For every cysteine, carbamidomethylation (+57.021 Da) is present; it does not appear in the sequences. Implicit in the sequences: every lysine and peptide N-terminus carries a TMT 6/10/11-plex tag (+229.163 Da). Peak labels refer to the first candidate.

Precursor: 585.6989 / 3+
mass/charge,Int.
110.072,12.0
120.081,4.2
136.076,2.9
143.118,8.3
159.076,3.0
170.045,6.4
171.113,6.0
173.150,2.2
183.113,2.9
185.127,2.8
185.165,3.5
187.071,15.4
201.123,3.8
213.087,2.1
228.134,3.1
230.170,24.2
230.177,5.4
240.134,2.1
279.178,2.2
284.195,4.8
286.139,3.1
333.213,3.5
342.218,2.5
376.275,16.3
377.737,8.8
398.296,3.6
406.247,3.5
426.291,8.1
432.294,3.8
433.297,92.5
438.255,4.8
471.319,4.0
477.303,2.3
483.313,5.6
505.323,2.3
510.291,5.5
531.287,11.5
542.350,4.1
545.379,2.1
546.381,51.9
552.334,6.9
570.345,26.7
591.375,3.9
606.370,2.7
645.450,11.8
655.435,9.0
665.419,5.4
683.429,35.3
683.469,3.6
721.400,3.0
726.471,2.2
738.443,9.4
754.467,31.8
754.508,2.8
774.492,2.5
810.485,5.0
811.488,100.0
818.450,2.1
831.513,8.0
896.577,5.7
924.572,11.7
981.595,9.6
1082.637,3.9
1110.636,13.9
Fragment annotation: int(GI-28) at 143.118 | int(GE-28) at 159.076 | int(GI) at 171.113 | int(SL-18) at 183.113 | int(LA) at 185.127 | int(GE) at 187.071 | int(SL) at 201.123 | int(GIG) at 228.134 | cleaved tag at 230.170 | int(GEV) at 286.139 | y1 at 376.275 | a2 at 398.296 | b2 at 426.291 | y2 at 433.297 | b3 at 483.313 | a4 at 542.350 | y3 at 546.381 | b4-18 at 552.334 | b4 at 570.345 | y4 at 645.450 | a5 at 655.435 | b5-18 at 665.419 | b5 at 683.429 | a6 at 726.471 | b6 at 754.467 | y5 at 774.492 | b7 at 811.488 | y6 at 831.513 | a8 at 896.577 | b8 at 924.572 | b9 at 981.595 | a10 at 1082.637 | b10 at 1110.636
Call: PVGSLAGIGEVLGK, firm
Elemental formula: C74[13C]8H141N17[15N]2O22; Calculated mass: 1754.0708 Da; Precursor error: +2.3 ppm; Bond coverage: 12 of 13; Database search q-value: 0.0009; Protein match: Barrier-to-autointegration factor (BANF1, O75531); Protein positions: 19-32; Species: Homo sapiens; Observed mass: 1754.075 Da

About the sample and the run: The sample was prepared from Homo sapiens. Sample conditions: run type: fraction series; material: cells; fraction: 6. Proteins were cut into peptides with trypsin. How were the spectra acquired? On Q Exactive HF, using HCD.